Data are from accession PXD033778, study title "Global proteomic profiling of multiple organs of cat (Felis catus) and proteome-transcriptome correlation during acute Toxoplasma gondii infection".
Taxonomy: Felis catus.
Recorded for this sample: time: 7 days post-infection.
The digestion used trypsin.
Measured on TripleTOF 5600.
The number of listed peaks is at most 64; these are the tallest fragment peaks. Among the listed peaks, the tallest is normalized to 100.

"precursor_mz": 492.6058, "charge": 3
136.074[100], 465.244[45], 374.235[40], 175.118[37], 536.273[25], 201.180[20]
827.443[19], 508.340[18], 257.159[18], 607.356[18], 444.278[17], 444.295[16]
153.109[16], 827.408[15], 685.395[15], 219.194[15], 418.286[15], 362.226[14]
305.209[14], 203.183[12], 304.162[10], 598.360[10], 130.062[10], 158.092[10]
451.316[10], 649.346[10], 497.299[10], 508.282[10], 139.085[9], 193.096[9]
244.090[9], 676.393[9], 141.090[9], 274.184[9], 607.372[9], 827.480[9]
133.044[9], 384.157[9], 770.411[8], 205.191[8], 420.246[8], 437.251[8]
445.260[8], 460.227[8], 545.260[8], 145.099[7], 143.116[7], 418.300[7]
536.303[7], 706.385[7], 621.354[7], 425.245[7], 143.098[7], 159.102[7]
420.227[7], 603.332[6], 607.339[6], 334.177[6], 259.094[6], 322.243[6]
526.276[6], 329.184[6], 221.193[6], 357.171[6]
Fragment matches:
* 136.074 = immonium Y
* 465.244 = b1
* 175.118 = y1
* 536.273 = b2
* 827.443 = y7
* 257.159 = y2-NH3
* 607.356 = y5
* 444.295 = y4
* 158.092 = y1-NH3
* 508.282 = a2
* 274.184 = y2
* 133.044 = immonium C(cam)
* 384.157 = internal GYY
* 770.411 = y6
* 437.251 = a1
* 706.385 = b4
* 334.177 = internal LGY
Match: (itraq8)-C(cam)ALGYYGIVR
Conf.: 99%
Modified residues: an iTRAQ 8-plex tag on the N-terminus and carbamidomethylation on C1; Elemental formula: C60[13C]7H106N17[15N]O17S; Monoisotopic mass: 1474.7909 Da; Mass error: +3.1 ppm; Intensity explained: 42%; Bonds covered: 8 of 9; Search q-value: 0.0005; Organism: Felis catus; Neutral mass: 1474.796 Da